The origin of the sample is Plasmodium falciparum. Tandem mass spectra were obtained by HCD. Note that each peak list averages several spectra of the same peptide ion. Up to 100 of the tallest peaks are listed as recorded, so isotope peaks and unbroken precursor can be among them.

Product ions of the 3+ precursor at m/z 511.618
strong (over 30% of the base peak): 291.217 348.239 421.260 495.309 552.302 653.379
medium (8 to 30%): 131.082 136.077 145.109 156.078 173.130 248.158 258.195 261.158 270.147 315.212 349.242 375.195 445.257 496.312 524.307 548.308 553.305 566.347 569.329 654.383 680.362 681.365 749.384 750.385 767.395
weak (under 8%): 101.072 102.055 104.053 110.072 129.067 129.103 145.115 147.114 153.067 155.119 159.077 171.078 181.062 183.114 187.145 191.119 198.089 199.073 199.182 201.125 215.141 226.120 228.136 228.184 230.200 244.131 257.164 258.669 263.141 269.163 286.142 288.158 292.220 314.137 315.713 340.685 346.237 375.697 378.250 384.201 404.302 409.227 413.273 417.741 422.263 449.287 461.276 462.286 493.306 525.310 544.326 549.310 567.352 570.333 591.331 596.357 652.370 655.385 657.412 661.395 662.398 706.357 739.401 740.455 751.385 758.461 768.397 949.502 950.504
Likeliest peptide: (+144.10)-LYMQSISAFGK(+144.10), probability 99%
Formula: C65[13C]6H113N15[15N]2O18S
Theoretical neutral mass: 1531.8312 Da
Interpreted peaks: 291.217 y1, 348.239 y2, 495.309 y3, 248.158 y3++, 566.347 y4, 653.379 y5, 258.195 b1, 421.260 b2, 552.302 b3, 680.362 b4, 767.395 b5, 749.384 b5-H2O, 949.502 b7-H2O, 230.200 a1, 524.307 a3, 652.370 a4, 739.401 a5, 131.082 int(SA-CO), 159.077 int(SA), 173.130 int(SI-CO), 183.114 int(SI-H2O), 201.125 int(SI), 270.147 int(SIS-H2O), 288.158 int(SIS), 101.072 imm. Q, 104.053 imm. M, 136.077 imm. Y, 145.109 cleaved tag, 292.220 y1 isotope, 349.242 y2 isotope, 422.263 b2 isotope, 496.312 y3 isotope, 525.310 a3 isotope, 553.305 b3 isotope, 567.352 y4 isotope, 654.383 y5 isotope, 655.385 y5 2nd isotope, 681.365 b4 isotope, 750.385 b5-H2O isotope, 751.385 b5-H2O 2nd isotope, 768.397 b5 isotope, 950.504 b7-H2O isotope